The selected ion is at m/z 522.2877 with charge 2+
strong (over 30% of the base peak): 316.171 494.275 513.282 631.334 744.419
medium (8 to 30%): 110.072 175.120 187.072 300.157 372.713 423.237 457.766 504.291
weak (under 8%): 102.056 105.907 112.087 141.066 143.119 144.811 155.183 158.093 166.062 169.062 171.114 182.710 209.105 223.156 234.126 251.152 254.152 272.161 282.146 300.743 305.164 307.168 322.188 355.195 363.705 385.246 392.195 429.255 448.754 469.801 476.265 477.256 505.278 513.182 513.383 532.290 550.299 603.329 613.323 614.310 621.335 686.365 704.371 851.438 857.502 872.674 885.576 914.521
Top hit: EGLLHATFR, probability 0.99
Formula: C47H74N14O13 | Calculated monoisotopic mass: 1042.5560 Da | Error: +4.7 ppm | Matched intensity: 92% | Cleavages seen: 8 of 8 | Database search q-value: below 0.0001 | Protein match: sulfate adenylyltransferase (sat, A0A4P6HMC6) | Protein positions: 287-295
Assigned peaks:
102.056: a1
110.072: Imm-H
112.087: Imm-R-NH3
143.119: internal GL-CO
158.093: y1-NH3
169.062: b2-H2O
171.114: internal GL
175.120: y1
187.072: b2
209.105: internal HA
223.156: internal LH-CO
251.152: internal LH
272.161: a3
282.146: b3-H2O
300.157: b3
305.164: y2-NH3
307.168: y5-H2O 2+
316.171: y5 2+
322.188: y2
363.705: y6-H2O 2+
372.713: y6 2+
423.237: y3
429.255: y7 2+
457.766: y8 2+
476.265: y4-H2O
494.275: y4
513.282: precursor-H2O 2+
532.290: b5-H2O
550.299: b5
603.329: b6-H2O
613.323: y5-H2O
614.310: y5-NH3
621.335: b6
631.334: y5
704.371: b7-H2O
744.419: y6
851.438: b8-H2O
857.502: y7
914.521: y8

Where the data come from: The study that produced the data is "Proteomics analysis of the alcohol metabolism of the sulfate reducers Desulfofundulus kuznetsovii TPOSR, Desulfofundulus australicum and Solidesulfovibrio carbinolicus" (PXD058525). Digested with trypsin. Fragmentation by HCD; spectra measured on Orbitrap Exploris 480.